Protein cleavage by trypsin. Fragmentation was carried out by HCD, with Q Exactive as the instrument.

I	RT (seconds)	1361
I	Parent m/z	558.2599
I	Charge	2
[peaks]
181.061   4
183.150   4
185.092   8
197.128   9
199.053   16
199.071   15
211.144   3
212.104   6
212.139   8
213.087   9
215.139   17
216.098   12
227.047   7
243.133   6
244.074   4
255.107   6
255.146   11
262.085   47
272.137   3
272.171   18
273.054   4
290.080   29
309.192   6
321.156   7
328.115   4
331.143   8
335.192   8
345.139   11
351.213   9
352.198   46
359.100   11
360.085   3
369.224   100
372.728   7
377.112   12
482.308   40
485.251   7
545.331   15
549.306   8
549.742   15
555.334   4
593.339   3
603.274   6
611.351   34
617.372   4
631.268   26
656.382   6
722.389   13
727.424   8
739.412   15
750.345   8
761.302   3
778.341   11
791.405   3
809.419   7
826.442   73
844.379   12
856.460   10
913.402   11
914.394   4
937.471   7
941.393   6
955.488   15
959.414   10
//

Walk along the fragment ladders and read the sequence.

Precursor m/z 558.2599, charge 2+, neutral mass 1114.505 Da.

With water plus a proton (19.018) as the starting point, the y ladder from the C-terminus reads:
y2 272.171: +253.153 = a gap that fits P + R (order open)
y3 369.224: +97.053 = P
y4 482.308: +113.084 = L/I
y5 611.351: +129.043 = E
y6 739.412: +128.061 = Q
y7 826.442: +87.030 = S
y8 955.488: +129.046 = E
Interval from the last y ion to the full peptide (MH+): 160.02 = C(+57.02)

In the b series, reading runs from the N-terminus and begins at a proton (1.007):
b2 290.080: +289.073 = a gap that fits C(+57.02) + E (order open)
b3 377.112: +87.032 = S

From these steps alone: C(cam)ESQELP(253.153 Da). Leu and Ile weigh the same, so both are written L.

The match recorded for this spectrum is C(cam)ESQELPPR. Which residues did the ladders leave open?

253.153 Da is PR, whose residues add up to 253.154.
The peptide's calculated mass is 1114.508 Da.

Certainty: very strong
Peak assignments:
272.171	y2
369.224	y3
482.308	y4
611.351	y5
739.412	y6
826.442	y7
955.488	y8
290.080	b2
377.112	b3
255.146	y2-NH3
351.213	y3-H2O
352.198	y3-NH3
593.339	y5-H2O
722.389	y6-NH3
809.419	y7-NH3
937.471	y8-H2O
359.100	b3-H2O
262.085	a2
549.742	parent-NH3^2
183.150	int LP-CO
211.144	int LP
215.139	int EL-CO
216.098	int SQ
243.133	int EL
345.139	int ESQ